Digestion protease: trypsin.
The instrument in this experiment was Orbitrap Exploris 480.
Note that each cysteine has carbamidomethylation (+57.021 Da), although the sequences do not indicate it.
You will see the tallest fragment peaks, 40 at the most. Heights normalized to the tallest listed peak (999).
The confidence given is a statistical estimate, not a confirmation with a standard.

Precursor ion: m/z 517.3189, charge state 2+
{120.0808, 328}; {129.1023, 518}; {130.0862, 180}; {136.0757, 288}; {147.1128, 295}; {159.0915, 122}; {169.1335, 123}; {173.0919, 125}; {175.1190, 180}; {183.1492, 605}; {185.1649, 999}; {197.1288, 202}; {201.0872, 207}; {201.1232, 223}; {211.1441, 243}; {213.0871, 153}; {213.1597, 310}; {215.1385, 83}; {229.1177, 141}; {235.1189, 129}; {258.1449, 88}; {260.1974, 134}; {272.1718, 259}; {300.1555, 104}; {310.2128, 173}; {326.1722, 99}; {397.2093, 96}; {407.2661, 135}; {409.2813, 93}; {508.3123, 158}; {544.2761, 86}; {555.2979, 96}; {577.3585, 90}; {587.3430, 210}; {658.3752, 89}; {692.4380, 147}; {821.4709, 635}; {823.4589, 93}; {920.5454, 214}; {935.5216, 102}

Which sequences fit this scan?
IVEALTFLK (very high, 99%)

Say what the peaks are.
imm(F) (120.0808) | y_1-18 (129.1023) | y_1-17 (130.0862) | y_1 (147.1128) | EA-28 internal (173.0919) | a_2 (185.1649) | LT-18 internal (197.1288) | EA internal (201.0872) | VE-28 internal (201.1232) | b_2 (213.1597) | LT internal (215.1385) | VE internal (229.1177) | y_2 (260.1974) | VEA internal (300.1555) | y_3 (407.2661) | y_4 (508.3123) | y_6 (692.4380) | y_7 (821.4709) | y_8 (920.5454)